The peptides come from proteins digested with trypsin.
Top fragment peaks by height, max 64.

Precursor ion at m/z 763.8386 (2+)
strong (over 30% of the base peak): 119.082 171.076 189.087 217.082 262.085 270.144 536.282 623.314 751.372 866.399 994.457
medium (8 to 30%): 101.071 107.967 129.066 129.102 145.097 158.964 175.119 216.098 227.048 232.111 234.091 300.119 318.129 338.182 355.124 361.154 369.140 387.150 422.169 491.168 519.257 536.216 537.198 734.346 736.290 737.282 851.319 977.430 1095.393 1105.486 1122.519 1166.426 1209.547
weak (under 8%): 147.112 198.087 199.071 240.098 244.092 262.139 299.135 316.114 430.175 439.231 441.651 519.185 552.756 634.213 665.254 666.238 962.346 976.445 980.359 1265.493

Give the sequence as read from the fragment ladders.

For precursor m/z 763.8386 and charge 2+: neutral mass 1525.663 Da.

We read the y series from the C-terminus, starting from water plus a proton (19.018):
y1 175.119: +156.101 = R
y2 338.182: +163.063 = Y
y3 439.231: +101.049 = T
y4 536.282: +97.051 = P
y5 623.314: +87.032 = S
y6 751.372: +128.058 = Q
y7 866.399: +115.027 = D
y8 994.457: +128.058 = Q
y9 1122.519: +128.062 = Q
y10 1209.547: +87.028 = S
From the last y ion up to MH+: 317.12 = possibly M + W (order not shown)

Here is the b series, read from the N-terminus and starting from a proton (1.007):
b2 217.082: +216.075 = possibly D + T, or E + S (order not shown)
b3 318.129: +101.047 = T

Together the steps give [216.075 Da]TSQQDQSPTYR, with each open stretch written as its mass.

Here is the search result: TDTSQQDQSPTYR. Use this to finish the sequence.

Gap 216.075 -> TD (216.075)
Its calculated mass is 1525.664 Da, and the precursor gives 1525.663.

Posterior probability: 0.99
Fragment assignments: imm Q at 101.071, y1 at 175.119, a2 at 189.087, int. SQ-H2O at 198.087, b2-H2O at 199.071, int. SQ at 216.098, b2 at 217.082, int. QD at 244.092, b3-H2O at 300.119, b3 at 318.129, y2 at 338.182, b4-H2O at 387.150, y3 at 439.231, y4-NH3 at 519.257, y4 at 536.282, y9-H2O^2 at 552.756, y5 at 623.314, y6-NH3 at 734.346, y6 at 751.372, y7 at 866.399, y8-H2O at 976.445, y8-NH3 at 977.430, y8 at 994.457, y9-NH3 at 1105.486, y9 at 1122.519, y10 at 1209.547